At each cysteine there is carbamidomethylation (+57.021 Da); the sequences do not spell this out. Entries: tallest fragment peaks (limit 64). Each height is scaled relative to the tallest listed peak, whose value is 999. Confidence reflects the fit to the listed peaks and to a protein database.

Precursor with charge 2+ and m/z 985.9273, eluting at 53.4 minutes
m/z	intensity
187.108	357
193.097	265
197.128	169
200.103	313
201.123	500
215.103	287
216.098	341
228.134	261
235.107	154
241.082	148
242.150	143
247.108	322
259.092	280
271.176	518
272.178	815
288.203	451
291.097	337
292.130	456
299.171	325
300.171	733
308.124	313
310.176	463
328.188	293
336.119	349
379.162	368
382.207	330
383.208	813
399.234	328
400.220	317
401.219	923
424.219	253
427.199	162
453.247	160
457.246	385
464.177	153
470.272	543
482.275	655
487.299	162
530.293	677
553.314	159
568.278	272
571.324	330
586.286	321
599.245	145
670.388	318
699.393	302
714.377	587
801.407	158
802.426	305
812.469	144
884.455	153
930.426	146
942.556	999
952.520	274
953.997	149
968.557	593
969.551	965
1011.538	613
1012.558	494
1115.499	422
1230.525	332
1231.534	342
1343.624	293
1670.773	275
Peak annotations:
y2 +YK	310.176
y3 +F	457.246
y4 +E	586.286
y7 +SQE	930.426
y10 +GGA	1115.499
y11 +D	1230.525
b3 +N[+0.9840]GY	336.119
b5 +AG	464.177
y4-H2O	568.278
a3	308.124
y11 isotope	1231.534
Suggested sequence: N[+0.9840]GYAGYIDGGASQEEFYK with an M+1 precursor (good)
Mods: deamidation on N1 | Formula: C88H120N20O32 | Measured neutral mass: 1969.840 Da (M+1 peak) | Residues whose order the peaks leave open: N1-Y3, A4-G5, Y6-I7, G9-A11, S12-E14, Y17-K18

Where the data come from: Digestion was done with trypsin. Acquisition: HCD on Q Exactive.